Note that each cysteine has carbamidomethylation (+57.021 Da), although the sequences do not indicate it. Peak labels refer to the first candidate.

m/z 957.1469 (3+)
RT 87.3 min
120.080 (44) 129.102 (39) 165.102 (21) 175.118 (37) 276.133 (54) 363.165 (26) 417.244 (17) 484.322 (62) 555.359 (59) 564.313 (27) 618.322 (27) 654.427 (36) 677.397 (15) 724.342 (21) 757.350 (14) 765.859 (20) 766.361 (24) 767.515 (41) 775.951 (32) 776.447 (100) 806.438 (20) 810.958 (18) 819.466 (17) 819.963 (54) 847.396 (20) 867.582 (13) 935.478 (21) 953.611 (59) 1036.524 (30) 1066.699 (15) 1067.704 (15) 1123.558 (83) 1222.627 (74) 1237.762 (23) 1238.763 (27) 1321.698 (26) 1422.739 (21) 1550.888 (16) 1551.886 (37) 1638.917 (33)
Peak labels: y(1) +R 175.118 | y(3) +LE 417.244 | y(4) +F 564.313 | y(5) +I 677.397 | y(6) +E 806.438 | y(7) +E 935.478 | y(8) +T 1036.524 | y(9) +S 1123.558 | y(10) +V 1222.627 | y(11) +V 1321.698 | y(12) +T 1422.739 | b(6) 618.322 | b(14)(2+) 724.342 | b(15)-18(2+) 765.859 | imm. F 120.080 | b(15)-18(2+) 13C 766.361
Match: KFGDAVGQNSSENLTVVSTEEIFLER (90%)
Elemental formula: C124H197N33O45 | Theoretical neutral mass: 2868.4141 Da | Intensity explained: 38% | Bonds covered: 12 of 25
Probably co-isolated: FQSPSEGNISVIVAPVLR, charge 2, m/z 957.03; its peaks: b(2) 276.133 | b(3) 363.165 | y(4) 484.322 | y(5) 555.359 | y(6) 654.427 | y(7) 767.515 | y(9) 953.611 | y(10) 1066.699 | y(12) 1237.762 | y(15) 1550.888

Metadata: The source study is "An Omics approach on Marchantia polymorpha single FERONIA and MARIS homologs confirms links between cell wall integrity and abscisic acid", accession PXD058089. The analysed material came from Marchantia polymorpha. Conditions of this sample: run type: fraction series; material: thallus with rhizoids; pooled conditions: Tak-1, Tak-2, Mpfer-1, Mpmri-1; extract: strong cation exchange fractionation; fraction: SCX fraction 8. The digestion used trypsin. The instrument in this experiment was Q Exactive Plus; ions were fragmented by HCD.